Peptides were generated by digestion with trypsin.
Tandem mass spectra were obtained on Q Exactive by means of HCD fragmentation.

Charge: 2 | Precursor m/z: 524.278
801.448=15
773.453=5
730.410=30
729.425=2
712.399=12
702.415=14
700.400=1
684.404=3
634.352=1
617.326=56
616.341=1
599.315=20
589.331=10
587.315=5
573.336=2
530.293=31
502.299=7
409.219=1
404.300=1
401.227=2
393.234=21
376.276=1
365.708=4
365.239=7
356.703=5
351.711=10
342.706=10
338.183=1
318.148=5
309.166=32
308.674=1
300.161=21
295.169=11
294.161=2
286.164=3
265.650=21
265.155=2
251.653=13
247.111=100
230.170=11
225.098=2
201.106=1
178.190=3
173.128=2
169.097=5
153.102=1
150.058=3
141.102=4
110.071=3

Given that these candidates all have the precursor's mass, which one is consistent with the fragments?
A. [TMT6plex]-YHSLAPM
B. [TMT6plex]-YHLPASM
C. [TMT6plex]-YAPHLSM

A, i.e. [TMT6plex]-YHSLAPM.

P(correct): 99%
Interpreted peaks: 247.111 = y2; 617.326 = b3; 530.293 = b2; 730.410 = b4; 393.234 = b1; 599.315 = b3-H2O; 801.448 = b5; 702.415 = a4; 712.399 = b4-H2O; 230.170 = intact tag; 589.331 = a3; 502.299 = a2; 365.239 = a1; 356.703 = b4-H2O^2; 169.097 = int AP; 318.148 = y3; 773.453 = a5; 365.708 = b4^2; 141.102 = int AP-CO; 110.071 = immonium H; 150.058 = y1; 401.227 = b5^2; 225.098 = int HS; 338.183 = int HSL; 409.219 = int HSLA